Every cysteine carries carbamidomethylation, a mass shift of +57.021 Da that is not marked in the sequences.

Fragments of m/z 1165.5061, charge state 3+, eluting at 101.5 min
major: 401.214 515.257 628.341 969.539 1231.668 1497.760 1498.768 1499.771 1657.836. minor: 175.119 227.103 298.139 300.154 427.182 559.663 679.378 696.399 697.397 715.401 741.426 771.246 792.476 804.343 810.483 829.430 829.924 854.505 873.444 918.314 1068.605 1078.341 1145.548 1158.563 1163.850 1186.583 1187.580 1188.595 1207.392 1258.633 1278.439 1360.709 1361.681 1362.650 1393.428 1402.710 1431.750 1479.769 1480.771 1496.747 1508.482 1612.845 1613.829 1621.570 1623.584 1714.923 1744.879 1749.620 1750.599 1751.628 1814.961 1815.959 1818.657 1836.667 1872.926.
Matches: {"HDDSSDNFCEADDIQSPEAEYVDLLLNPER as its M+1 isotope": "good"}
Modifications: only the fixed ones | Chemical formula: C146H217N39O59S | Bond coverage: 20 of 29 | Protein: ERO1-like protein alpha (ERO1A, Q96HE7) | Species: Homo sapiens | Measured neutral mass: 3493.496 Da (M+1 peak)
Ion assignments: 401.21 y3, 1657.84 y14, 515.26 y4, 628.34 y5, 969.54 y8, 1231.67 y10, 1744.88 y15, 1508.48 b13, 1749.62 b15, 1068.61 y9, 918.31 b8, 1836.67 b16, 1621.57 b14, 854.51 y7, 741.43 y6, 1360.71 y11, 1207.39 b10, 1431.75 y12, 829.92 y14²⁺ 13C, 771.25 b7, 1078.34 b9, 298.14 internal PEA, 227.10 internal PE, 427.18 internal PEAE, 1872.93 y16, 829.43 y14²⁺, 175.12 y1, 1278.44 b11, 1818.66 b16-H2O

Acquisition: Sample from Homo sapiens. Sample conditions: strain: NB4; material: cells; medium: RPMI-1640; method: label-free nanoLC-MS/MS, Q Exactive, Top10 HCD. Proteolysis: trypsin. Fragmented by HCD.